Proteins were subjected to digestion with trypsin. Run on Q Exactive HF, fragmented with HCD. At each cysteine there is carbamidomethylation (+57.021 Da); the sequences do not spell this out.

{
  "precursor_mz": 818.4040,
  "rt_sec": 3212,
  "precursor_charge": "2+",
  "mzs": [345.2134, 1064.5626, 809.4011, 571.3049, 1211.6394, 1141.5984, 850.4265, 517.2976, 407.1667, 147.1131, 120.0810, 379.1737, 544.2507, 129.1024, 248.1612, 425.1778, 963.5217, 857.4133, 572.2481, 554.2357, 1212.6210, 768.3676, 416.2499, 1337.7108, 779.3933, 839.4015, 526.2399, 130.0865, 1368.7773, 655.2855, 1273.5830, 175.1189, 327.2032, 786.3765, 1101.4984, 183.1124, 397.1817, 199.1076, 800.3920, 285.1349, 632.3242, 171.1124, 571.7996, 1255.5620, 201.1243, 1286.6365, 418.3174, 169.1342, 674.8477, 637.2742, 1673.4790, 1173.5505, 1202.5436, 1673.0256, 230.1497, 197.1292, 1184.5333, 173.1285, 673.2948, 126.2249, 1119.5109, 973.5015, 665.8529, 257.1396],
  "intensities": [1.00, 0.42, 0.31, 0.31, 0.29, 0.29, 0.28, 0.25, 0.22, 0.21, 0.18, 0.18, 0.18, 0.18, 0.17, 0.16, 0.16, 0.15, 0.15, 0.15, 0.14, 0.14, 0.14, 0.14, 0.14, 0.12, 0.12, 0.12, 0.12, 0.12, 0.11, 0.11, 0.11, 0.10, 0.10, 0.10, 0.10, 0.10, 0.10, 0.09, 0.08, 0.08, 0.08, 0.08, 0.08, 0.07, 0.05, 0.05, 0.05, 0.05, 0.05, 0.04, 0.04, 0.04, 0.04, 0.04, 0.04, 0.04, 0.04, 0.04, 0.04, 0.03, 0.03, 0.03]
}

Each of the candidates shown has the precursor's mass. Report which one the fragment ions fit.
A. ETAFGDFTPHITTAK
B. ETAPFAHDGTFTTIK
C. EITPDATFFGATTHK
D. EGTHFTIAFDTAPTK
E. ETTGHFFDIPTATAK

D (EGTHFTIAFDTAPTK). For the b and y ions, the match counts are 1 for A, 1 for B, 1 for C, 18 for D and 3 for E.

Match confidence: 99%
Identified fragments: [(147.11, "y1"), (248.16, "y2"), (345.21, "y3"), (416.25, "y4"), (517.30, "y5"), (632.32, "y6"), (779.39, "y7"), (850.43, "y8"), (963.52, "y9"), (1064.56, "y10"), (1211.64, "y11"), (674.85, "y12^2"), (425.18, "b4"), (572.25, "b5"), (673.29, "b6"), (786.38, "b7"), (857.41, "b8"), (1119.51, "b10"), (129.10, "y1-H2O"), (130.09, "y1-NH3"), (230.15, "y2-H2O"), (327.20, "y3-H2O"), (407.17, "b4-H2O"), (554.24, "b5-H2O"), (655.29, "b6-H2O"), (768.37, "b7-H2O"), (839.40, "b8-H2O"), (1101.50, "b10-H2O"), (1202.54, "b11-H2O"), (1273.58, "b12-H2O"), (397.18, "a4"), (544.25, "a5"), (809.40, "p-H2O^2"), (171.11, "internal PT-CO"), (199.11, "internal PT"), (257.14, "internal HF-CO"), (285.13, "internal HF"), (120.08, "imm. F")]